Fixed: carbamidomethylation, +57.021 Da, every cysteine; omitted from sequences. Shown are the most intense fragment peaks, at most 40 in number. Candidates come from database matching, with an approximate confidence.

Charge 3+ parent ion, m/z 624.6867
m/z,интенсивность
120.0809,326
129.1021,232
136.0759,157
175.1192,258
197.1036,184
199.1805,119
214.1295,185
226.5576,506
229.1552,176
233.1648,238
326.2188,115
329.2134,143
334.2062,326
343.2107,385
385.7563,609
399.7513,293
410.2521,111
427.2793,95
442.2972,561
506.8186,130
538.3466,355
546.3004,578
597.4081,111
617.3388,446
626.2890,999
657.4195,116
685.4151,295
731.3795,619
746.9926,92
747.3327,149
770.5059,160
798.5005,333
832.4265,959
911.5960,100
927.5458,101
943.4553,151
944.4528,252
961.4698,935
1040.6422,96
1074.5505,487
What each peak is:
175.1192	y1 +R
546.3004	y5
617.3388	y6 +A
731.3795	y7 +N
832.4265	y8 +T
961.4698	y9 +E
1074.5505	y10 +I
214.1295	b2 +GR
410.2521	b4 +PV
538.3466	b5 +K
685.4151	b6 +F
343.2107	b6++
798.5005	b7 +I
399.7513	b7++
943.4553	y9-H2O
944.4528	y9-NH3
197.1036	b2-NH3
334.2062	b6-H2O++
657.4195	a6
770.5059	a7
120.0809	imm(F)
Best match: GRPVKFIIETNAGNTVR
Match confidence: near certain
Mods: none; Chemical formula: C82H138N26O24; Mass error: +0.3 ppm; Backbone bonds with an ion: 11 of 16; Protein: Peptide ABC transporter substrate-binding protein (CBS1_06675, A0ABX5QSF3); Protein's organism: Fervidobacterium changbaicum; Residues whose order the peaks leave open: G1-R2, P3-V4, G13-V16

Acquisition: Source species: Fervidobacterium changbaicum. Conditions of this sample: strain: CBS-1; genome: CP026721. Protein digestion was performed with trypsin. What were the spectra measured on? Orbitrap Exploris 480.